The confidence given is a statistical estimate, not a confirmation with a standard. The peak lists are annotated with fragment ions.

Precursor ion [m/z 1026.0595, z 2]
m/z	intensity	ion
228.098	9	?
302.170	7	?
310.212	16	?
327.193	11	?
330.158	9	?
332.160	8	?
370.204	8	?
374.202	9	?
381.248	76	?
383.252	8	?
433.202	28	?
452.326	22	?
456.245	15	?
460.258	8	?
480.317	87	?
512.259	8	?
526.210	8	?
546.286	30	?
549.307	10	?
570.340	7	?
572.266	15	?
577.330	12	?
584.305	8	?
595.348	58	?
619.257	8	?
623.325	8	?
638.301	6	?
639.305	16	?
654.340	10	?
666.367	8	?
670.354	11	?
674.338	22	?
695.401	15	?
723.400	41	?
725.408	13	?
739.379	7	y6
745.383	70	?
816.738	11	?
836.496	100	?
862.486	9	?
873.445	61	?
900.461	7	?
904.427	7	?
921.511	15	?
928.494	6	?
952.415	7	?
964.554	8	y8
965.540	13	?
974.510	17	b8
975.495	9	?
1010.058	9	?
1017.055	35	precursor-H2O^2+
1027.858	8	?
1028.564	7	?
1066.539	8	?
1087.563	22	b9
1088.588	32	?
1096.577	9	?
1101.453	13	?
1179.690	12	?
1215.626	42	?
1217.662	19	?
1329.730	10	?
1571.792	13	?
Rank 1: EVPRSYELLKPPPIC[+57.0215]PR (toss-up, 60%)
Neutral mass: 2050.104 Da

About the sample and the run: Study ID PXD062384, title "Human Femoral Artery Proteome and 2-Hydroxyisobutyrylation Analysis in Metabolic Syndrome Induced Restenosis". The specimen is from Homo sapiens. Proteolysis: trypsin. These spectra were measured on timsTOF Pro. Multiply charged fragments may be listed at their singly charged m/z, since the data were charge-deconvoluted.